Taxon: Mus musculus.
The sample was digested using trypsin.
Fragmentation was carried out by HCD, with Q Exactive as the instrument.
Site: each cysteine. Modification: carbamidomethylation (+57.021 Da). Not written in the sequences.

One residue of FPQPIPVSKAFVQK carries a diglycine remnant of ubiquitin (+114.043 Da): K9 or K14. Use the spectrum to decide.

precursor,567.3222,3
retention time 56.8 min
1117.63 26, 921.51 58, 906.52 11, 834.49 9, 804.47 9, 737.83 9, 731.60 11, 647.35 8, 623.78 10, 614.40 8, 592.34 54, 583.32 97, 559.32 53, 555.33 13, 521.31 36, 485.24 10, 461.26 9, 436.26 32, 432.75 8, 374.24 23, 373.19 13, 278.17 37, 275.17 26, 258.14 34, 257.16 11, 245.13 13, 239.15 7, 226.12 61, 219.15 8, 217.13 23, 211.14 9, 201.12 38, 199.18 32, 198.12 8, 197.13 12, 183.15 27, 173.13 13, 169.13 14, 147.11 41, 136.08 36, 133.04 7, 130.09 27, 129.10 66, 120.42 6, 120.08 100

The modification sits at K9, so the peptide is FPQPIPVSK[GG]AFVQK. On the basis of y1 at 147.11, y4 at 521.31 and y5 at 592.34, the site that fits is K9, not K14.

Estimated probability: 0.99
Annotation:
y1 +K 147.11
y2 +Q 275.17
y3 +V 374.24
y4 +F 521.31
y5 +A 592.34
y6 +K[GG] 834.49
y7 +S 921.51
y7++ 461.26
y9 +PV 1117.63
y9++ 559.32
b2 +FP 245.13
b3 +Q 373.19
b5 +PI 583.32
y1-H2O 129.10
y1-NH3 130.09
y2-H2O 257.16
y2-NH3 258.14
a2 217.13
a5 555.33
int. PV-CO 169.13
int. PI-CO 183.15
int. PV 197.13
int. PQ-CO 198.12
int. PI 211.14
int. PQ 226.12
int. PQPI 436.26
F immonium 120.08